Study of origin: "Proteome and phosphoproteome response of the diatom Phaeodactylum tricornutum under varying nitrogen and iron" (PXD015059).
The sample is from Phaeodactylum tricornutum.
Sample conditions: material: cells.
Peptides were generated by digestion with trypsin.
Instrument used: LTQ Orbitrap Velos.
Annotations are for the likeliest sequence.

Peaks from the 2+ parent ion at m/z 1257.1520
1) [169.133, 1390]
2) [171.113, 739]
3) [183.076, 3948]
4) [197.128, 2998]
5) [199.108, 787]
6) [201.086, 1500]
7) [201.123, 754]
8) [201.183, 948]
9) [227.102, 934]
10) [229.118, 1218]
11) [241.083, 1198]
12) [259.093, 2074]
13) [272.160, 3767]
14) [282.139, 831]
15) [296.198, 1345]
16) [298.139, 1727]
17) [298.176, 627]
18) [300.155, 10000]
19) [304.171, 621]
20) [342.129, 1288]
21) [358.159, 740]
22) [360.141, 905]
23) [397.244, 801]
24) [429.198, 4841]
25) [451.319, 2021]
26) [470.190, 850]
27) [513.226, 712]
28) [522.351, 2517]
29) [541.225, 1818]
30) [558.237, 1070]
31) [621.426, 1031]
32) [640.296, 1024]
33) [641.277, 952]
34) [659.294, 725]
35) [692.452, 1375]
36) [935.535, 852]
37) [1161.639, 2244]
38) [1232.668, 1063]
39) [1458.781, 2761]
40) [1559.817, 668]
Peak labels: 451.319 (y1 +K[iTRAQ8plex]), 522.351 (y2 +A), 621.426 (y3 +V), 692.452 (y4 +A), 935.535 (y7 +GGE), 1161.639 (y9 +PE), 1232.668 (y10 +A), 1458.781 (y12 +PE), 1559.817 (y13 +T), 201.086 (b2 +[Acetyl]-SA), 300.155 (b3 +V), 429.198 (b4 +E), 558.237 (b5 +E), 659.294 (b6 +T), 183.076 (b2-H2O), 641.277 (b6-H2O), 272.160 (a3), 169.133 (internal PV-CO), 171.113 (internal AV), 197.128 (internal PV), 199.108 (internal TP), 201.123 (internal VT), 227.102 (internal PE), 229.118 (internal VE), 241.083 (internal EE-H2O), 259.093 (internal EE), 296.198 (internal PVV), 298.139 (internal PEA), 298.176 (internal TPV), 342.129 (internal EET-H2O), 358.159 (internal VEE), 360.141 (internal EET), 397.244 (internal TPVV), 470.190 (internal PEGGE), 541.225 (internal PEGGEA)
Top hit: [Acetyl]-SAVEETPVVTPEAPEGGEAVAK[iTRAQ8plex]
Probability correct: 0.99
Other contenders: none in contention
Chemical formula: C102[13C]7H177N26[15N]O40
Matched intensity: 94%
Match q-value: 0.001
Protein match: Uncharacterized protein (PTTT1_LOCUS19832, A0A8J9X2Y2)
Protein positions: 2-23
Species: Phaeodactylum tricornutum
Neutral mass: 2512.289 Da